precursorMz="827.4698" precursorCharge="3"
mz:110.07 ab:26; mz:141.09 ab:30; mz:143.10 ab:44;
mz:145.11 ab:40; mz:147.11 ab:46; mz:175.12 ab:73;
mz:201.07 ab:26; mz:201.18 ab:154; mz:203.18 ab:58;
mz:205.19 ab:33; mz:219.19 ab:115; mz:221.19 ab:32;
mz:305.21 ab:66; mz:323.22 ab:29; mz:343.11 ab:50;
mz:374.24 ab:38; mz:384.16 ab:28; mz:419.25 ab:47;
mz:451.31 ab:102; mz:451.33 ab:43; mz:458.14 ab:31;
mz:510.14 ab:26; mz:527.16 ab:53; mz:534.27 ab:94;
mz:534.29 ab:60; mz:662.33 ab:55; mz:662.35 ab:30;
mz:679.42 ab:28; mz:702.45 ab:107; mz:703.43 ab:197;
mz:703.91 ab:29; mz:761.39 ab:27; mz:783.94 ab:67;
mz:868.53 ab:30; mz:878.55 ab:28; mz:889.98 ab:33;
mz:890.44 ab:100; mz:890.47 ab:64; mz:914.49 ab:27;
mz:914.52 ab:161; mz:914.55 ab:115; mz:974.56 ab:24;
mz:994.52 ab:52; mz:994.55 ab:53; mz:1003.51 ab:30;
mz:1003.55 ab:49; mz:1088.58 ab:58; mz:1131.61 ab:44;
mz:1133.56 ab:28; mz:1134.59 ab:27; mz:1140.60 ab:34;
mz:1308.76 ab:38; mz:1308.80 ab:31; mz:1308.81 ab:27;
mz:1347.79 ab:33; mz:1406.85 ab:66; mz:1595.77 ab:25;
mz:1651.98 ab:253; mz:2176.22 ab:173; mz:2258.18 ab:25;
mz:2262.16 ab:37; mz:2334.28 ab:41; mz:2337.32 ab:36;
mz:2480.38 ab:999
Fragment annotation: y1+ = 175.12; y6+ = 702.45; y8+ = 914.52; b1+ = 419.25; b2+ = 534.27; b3+ = 662.33; b5+ = 890.44; b6+ = 1003.55; b7+ = 1134.59; b8++ = 783.94; b10++ = 889.98; b14-NH3+ = 2176.22; b14-NH3++ = 1088.58; precursor+ = 2480.38; cleaved tag = 305.21
ID: (itraq8)-NDQVELMK(itraq8)PDTTVILR, 99%
PTMs: an iTRAQ 8-plex tag on the N-terminus and an iTRAQ 8-plex tag on K8
Molecular formula: C94[13C]14H186N28[15N]2O33S
Monoisotopic mass: 2479.3930 Da
Matched intensity: 46%
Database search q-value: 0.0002
From protein: Single-stranded DNA binding protein Ssb-like OB fold domain-containing protein (Ahy_B03g063185, A0A444ZWE5)
Protein positions: 80-95
Measured neutral mass: 2479.388 Da
Residues whose order the peaks leave open: V4-E5, P9-D10, T11-L15

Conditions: The sample analysed here came from Arachis hypogaea. The sample: run type: fraction series; material: shell; extract: high-pH reversed-phase peptide fraction; itraq channels: mixed treatment conditions. The protease used was trypsin. Acquisition instrument: TripleTOF 5600.